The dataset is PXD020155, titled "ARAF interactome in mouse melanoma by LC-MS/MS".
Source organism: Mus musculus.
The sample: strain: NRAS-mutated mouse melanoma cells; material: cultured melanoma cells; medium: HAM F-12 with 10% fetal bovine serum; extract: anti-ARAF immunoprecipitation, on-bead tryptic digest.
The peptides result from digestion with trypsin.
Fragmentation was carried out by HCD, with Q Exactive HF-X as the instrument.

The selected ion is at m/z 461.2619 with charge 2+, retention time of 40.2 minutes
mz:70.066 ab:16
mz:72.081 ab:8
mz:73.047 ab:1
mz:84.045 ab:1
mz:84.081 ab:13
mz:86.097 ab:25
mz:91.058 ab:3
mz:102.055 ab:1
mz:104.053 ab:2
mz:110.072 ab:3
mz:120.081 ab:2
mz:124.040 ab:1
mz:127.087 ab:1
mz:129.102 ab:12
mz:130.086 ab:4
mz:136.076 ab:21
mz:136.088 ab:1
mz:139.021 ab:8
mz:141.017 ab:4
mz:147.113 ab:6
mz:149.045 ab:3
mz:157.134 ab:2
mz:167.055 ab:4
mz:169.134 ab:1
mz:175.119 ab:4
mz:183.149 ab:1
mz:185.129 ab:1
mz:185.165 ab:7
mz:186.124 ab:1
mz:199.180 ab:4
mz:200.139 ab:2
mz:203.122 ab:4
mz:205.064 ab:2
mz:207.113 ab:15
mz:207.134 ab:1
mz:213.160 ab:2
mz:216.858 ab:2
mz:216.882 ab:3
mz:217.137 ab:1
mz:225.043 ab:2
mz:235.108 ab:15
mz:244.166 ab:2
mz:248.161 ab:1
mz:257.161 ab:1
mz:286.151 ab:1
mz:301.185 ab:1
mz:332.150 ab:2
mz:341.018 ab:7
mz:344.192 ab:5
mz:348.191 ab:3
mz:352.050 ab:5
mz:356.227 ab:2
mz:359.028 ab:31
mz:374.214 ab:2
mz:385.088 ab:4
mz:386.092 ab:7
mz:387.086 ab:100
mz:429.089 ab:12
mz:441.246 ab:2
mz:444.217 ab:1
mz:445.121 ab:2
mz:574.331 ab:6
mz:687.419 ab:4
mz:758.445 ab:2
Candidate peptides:
* YALISAQR (very high, 99%)
Mods: none | Formula: C41H68N12O12 | Calculated monoisotopic mass: 920.5080 Da | Precursor error: +1.4 ppm | Cleavages seen: 5 of 7 | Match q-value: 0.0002 | From protein: Telomerase-binding protein EST1A (Smg6, P61406) | Protein's organism: Mus musculus | Precursor neutral mass: 920.509 Da | Order not shown by the fragments: I4-S5, A6-Q7
Peak assignments: 86.097 = immonium L/I; 136.076 = immonium Y; 235.108 = b2; 207.113 = a2; 574.331 = y5; 687.419 = y6; 175.119 = y1; 348.191 = b3; 758.445 = y7; 374.214 = y3; 84.045 = immonium Q-NH3; 286.151 = y2-NH3; 444.217 = y4-NH3